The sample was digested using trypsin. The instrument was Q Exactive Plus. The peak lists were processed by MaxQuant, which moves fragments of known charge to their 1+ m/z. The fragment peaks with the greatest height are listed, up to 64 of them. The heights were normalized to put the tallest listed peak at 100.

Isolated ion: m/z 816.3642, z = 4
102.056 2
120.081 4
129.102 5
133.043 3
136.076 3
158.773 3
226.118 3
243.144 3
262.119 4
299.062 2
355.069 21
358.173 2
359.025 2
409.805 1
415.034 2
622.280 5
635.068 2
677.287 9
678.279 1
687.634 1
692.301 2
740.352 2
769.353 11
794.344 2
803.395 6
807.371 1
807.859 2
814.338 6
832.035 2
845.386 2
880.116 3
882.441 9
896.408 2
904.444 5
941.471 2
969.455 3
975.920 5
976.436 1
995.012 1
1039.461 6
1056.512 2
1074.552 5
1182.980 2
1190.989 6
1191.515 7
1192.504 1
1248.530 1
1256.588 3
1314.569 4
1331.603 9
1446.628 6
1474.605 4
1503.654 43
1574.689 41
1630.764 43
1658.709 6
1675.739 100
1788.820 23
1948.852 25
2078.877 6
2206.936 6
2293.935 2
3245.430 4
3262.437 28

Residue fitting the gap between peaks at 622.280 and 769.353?
The two peaks differ by 147.073; this matches phenylalanine (F), residue mass 147.068.

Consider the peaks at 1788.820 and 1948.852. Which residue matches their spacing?
gap=160.032; residue=cysteine (C) with carbamidomethylation; residue mass=160.031

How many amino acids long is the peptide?
It contains 27 residues.

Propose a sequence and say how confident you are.
* NKDTYFLSSEEC[Carbamidomethyl]ITAGDFQNKHPNMC[Carbamidomethyl]R (98%)

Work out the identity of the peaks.
102.056 -> imm E, 120.081 -> imm F, 133.043 -> imm C(cam), 136.076 -> imm Y, 226.118 -> b2-NH3, 243.144 -> b2, 358.173 -> b3, 622.280 -> b5, 677.287 -> y5, 769.353 -> b6, 794.344 -> b13++, 814.338 -> y6, 832.035 -> y21+++, 882.441 -> b7, 941.471 -> a8, 969.455 -> b8, 1039.461 -> y17++, 1056.512 -> b9, 1190.989 -> y20++, 1314.569 -> b11, 1331.603 -> y10, 1446.628 -> y11, 1474.605 -> b12, 1503.654 -> y12, 1574.689 -> y13, 1658.709 -> y14-NH3, 1675.739 -> y14, 1788.820 -> y15, 1948.852 -> y16, 2078.877 -> b18, 2206.936 -> b19, 2293.935 -> y19, 3262.437 -> parent

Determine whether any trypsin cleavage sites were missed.
The chain stayed uncut after K2 and K21, which makes 2.

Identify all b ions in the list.
b2, b3, b5, b6, b7, b8, b9, b11, b12, b13, b18 and b19.

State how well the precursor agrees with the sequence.
Using the theoretical m/z of 816.3642, one obtains an error of 0.0 ppm.

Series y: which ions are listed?
y5, y6, y10, y11, y12, y13, y14, y15, y16, y17, y19, y20 and y21.